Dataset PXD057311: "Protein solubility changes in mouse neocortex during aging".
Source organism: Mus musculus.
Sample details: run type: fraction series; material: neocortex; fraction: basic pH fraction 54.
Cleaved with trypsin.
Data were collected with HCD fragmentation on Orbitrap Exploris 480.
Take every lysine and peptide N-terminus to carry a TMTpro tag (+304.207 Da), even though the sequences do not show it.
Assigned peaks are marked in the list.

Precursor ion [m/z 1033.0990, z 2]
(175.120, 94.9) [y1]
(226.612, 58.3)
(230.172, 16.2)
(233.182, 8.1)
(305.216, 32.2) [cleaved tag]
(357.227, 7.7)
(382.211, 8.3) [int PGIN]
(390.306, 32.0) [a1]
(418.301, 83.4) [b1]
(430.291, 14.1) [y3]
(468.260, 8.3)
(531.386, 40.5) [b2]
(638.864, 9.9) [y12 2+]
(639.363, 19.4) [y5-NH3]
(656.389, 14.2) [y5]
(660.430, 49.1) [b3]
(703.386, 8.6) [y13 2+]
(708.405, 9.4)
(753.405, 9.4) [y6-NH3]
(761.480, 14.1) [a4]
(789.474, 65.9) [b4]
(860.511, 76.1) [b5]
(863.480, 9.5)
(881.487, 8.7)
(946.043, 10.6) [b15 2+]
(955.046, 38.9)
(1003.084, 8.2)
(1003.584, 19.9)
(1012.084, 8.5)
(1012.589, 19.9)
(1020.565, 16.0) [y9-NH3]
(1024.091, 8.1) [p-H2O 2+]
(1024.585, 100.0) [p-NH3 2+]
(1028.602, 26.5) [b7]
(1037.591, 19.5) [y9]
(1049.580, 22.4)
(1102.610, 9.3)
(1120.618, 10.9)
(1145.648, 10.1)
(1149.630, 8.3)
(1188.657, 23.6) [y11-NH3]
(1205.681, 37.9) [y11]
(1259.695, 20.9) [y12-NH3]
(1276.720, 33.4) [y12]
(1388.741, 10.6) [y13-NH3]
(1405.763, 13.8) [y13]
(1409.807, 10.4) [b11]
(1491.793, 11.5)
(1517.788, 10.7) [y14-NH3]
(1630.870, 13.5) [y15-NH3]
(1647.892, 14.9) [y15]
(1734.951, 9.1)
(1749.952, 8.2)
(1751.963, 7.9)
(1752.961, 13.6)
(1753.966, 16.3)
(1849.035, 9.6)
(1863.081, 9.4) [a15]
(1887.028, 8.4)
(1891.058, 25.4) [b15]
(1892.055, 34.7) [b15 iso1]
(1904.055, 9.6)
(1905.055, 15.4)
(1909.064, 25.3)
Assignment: IIEEAPAPGINPEVRR (99%)
PTMs: only the fixed ones; Calculated monoisotopic mass: 2064.1652 Da; Precursor error: +8.8 ppm; Neutral mass: 2064.183 Da